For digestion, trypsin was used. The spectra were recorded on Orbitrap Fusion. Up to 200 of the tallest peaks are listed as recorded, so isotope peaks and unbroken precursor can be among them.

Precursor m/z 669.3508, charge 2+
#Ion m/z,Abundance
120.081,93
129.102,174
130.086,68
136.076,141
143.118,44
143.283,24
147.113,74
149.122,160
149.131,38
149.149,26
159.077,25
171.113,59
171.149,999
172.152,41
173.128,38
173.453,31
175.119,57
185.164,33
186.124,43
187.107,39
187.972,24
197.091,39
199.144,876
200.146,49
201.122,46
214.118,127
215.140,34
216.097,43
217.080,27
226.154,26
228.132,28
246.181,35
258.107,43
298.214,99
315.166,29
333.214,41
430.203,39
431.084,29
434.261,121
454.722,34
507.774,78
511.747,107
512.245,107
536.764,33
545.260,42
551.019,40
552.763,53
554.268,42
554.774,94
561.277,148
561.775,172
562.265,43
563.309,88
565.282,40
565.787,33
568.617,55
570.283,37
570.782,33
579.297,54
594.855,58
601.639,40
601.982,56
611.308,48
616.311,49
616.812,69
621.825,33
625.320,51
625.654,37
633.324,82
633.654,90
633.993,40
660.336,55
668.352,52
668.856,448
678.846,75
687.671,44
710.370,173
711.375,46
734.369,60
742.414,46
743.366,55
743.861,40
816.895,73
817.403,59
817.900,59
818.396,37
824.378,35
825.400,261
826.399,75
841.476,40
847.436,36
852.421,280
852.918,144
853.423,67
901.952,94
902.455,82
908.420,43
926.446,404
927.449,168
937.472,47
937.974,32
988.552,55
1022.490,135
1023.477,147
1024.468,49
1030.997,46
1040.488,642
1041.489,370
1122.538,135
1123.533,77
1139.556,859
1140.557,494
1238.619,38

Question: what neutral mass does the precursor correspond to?
With 1.00728 as the proton mass, (m/z − 1.00728) × 2 = 1336.687 Da.

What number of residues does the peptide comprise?
12 residues in total.

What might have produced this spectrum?
VVVNTDFETSVK
Assignment confidence: 99%
Lower-ranked matches: n/a

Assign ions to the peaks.
120.08 is Imm-F; 129.10 is y1-H2O+; 130.09 is y1-NH3+; 147.11 is y1+; 171.15 is a2+; 172.15 is a2+ isotope; 186.12 is int(VN-CO); 187.11 is int(SV); 199.14 is b2+; 200.15 is b2+ isotope; 214.12 is int(VN); 216.10 is int(NT); 217.08 is int(TD); 246.18 is y2+; 298.21 is b3+; 315.17 is int(VNT); 333.21 is y3+; 434.26 is y4+; 454.72 is y8-H2O++; 511.75 is y9-H2O++; 512.25 is y9-H2O++ isotope; 561.28 is y10-H2O++; 561.78 is y10-NH3++; 563.31 is y5+; 570.28 is y10++; 570.78 is y10++ isotope; 611.31 is b6-NH3+; 710.37 is y6+; 711.38 is y6+ isotope; 825.40 is y7+; 826.40 is y7+ isotope; 926.45 is y8+; 927.45 is y8+ isotope; 1040.49 is y9+; 1041.49 is y9+ isotope; 1122.54 is y10-NH3+; 1123.53 is y10-NH3+ isotope; 1139.56 is y10+; 1140.56 is y10+ isotope; 1238.62 is y11+